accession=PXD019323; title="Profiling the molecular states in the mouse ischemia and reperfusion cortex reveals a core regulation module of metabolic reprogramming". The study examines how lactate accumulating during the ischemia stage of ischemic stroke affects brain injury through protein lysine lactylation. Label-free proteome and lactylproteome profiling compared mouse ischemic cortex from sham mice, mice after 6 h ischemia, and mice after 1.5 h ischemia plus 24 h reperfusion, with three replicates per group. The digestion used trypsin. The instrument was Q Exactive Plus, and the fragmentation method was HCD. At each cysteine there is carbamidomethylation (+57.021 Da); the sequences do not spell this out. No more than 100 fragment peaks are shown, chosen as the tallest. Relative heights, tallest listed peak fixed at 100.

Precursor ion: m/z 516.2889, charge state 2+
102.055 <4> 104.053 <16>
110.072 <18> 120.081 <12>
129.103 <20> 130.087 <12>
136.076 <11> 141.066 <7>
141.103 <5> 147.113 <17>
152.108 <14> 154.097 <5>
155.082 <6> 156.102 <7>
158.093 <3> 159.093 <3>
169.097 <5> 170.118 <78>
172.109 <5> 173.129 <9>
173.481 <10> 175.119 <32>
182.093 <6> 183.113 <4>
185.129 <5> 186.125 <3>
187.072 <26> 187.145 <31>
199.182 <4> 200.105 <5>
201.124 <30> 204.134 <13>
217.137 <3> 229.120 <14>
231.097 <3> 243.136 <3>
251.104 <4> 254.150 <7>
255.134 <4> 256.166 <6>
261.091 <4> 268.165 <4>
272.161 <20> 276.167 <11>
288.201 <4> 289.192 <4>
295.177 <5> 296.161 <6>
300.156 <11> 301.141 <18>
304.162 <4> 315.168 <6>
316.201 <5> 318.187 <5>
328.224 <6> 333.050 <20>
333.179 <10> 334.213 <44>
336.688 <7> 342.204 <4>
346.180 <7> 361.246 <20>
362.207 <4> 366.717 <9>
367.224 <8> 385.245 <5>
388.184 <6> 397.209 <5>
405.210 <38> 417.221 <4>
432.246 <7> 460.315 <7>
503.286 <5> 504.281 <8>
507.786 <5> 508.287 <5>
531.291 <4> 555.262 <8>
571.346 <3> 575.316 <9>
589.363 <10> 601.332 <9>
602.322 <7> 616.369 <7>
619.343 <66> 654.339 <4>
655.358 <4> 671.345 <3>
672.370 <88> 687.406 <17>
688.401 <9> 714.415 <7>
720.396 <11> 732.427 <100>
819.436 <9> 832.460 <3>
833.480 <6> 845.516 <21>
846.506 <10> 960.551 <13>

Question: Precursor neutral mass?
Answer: Result 1030.563 Da; calc: (m/z − 1.00728) × 2.

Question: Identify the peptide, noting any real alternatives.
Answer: ADLLK[+86.0368]TER
Assignment confidence: 90%

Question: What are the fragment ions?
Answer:
y1: 175.119
y2: 304.162
y3: 405.210
y4: 619.343
y5: 732.427
y5 2+: 366.717
y6: 845.516
b2: 187.072
b3: 300.156
y1-NH3: 158.093
y3-NH3: 388.184
y4-H2O: 601.332
y4-NH3: 602.322
y5-H2O: 714.415
a3: 272.161
DLL internal: 342.204
imm(E): 102.055

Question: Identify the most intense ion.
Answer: At m/z 732.427 the ion is y5, which denotes the last 5 residues (LKTER), charge 1+.

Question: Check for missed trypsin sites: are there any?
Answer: There are none.

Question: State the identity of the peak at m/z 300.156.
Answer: m/z 300.156 represents b3, namely the first 3 residues (ADL), charge 1+.

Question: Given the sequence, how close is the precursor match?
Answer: Calculated m/z 516.2902 implies an error of -2.5 ppm.